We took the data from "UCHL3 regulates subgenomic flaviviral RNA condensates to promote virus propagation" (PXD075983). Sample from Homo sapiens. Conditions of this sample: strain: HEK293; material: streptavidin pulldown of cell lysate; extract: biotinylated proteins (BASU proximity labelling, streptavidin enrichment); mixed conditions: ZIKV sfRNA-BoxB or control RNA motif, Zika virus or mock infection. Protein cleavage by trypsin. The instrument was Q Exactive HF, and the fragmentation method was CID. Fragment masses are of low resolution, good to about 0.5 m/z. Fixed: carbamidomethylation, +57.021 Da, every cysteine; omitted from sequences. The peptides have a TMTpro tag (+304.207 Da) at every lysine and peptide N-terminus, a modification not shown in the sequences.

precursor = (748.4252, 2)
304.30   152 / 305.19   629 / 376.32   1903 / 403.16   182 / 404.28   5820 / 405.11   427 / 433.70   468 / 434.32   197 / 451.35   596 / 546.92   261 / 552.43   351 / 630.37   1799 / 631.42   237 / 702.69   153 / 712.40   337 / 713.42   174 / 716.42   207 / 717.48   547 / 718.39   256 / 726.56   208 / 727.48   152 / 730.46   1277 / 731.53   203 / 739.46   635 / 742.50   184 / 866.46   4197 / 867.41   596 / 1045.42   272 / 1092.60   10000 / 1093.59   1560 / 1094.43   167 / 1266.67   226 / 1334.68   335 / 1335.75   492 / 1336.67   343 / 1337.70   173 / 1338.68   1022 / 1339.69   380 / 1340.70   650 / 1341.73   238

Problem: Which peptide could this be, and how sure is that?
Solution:
  VPEPGCTK	98%

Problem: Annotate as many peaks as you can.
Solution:
ion	m/z
y1	451.35
y2	552.43
y3	712.40
y5	866.46
y5^2+	433.70
y7	1092.60
y7^2+	546.92
b1	404.28
b3	630.37
b7	1045.42
y1-17	434.32
a1	376.32
p-18^2+	739.46
b1 13C	405.11
b3 13C	631.42
y3 13C	713.42
y5 13C	867.41
y7 13C	1093.59

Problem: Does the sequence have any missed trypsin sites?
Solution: None were missed.

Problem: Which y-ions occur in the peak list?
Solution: y1, y2, y3, y5 and y7.